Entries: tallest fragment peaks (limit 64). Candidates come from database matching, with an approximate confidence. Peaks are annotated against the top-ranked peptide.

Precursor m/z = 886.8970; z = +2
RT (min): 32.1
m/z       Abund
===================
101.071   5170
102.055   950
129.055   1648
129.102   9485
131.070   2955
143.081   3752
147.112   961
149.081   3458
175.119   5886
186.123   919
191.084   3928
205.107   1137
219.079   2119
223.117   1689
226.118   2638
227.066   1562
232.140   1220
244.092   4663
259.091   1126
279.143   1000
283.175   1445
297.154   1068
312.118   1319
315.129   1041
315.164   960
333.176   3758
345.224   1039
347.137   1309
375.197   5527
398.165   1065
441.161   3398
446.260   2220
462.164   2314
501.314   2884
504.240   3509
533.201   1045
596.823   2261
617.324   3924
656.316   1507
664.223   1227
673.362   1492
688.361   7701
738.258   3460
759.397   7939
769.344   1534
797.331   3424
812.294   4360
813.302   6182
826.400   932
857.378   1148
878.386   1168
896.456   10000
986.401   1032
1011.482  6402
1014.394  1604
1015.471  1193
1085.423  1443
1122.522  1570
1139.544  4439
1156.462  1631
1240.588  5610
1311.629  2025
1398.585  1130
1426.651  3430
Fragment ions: 175.119 y1 +R, 375.197 y3 +AE, 504.240 y4 +E, 617.324 y5 +L, 688.361 y6 +A, 759.397 y7 +A, 896.456 y8 +H, 1011.482 y9 +D, 1139.544 y10 +Q, 1240.588 y11 +T, 1311.629 y12 +A, 656.316 y12++, 1426.651 y13 +D, 219.079 b2 +SM, 347.137 b3 +Q, 462.164 b4 +D, 533.201 b5 +A, 1014.394 b9, 1085.423 b10 +A, 1156.462 b11 +A, 1398.585 b13 +LE, 1122.522 y10-NH3, 769.344 y14-NH3++, 191.084 a2, 986.401 a9, 878.386 p-NH3++, 143.081 int. AA, 244.092 int. QD, 315.129 int. QDA, 101.071 imm(Q), 102.055 imm(E)
Candidates:
#1 SMQDATQDHAALEAER (prob. 99%)
Elemental formula: C70H113N23O29S | Calculated monoisotopic mass: 1771.7795 Da | Precursor mass error: -0.0 ppm | Share of listed intensity explained: 59% | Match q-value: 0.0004 | Precursor neutral mass: 1771.779 Da | Order taken from the database: S1-M2, A14-E15

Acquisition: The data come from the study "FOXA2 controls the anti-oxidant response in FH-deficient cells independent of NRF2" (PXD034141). Source species: Mus musculus. Conditions of this sample: strain: Fh1fl/fl cell line; material: cells; genotype: wild type (Fh1 floxed); time: 48 hours culture; extract: RIME immunoprecipitation, on-bead tryptic digest. Cleaved with trypsin. The peptide ions were fragmented by HCD; the mass spectrometer was Q Exactive HF.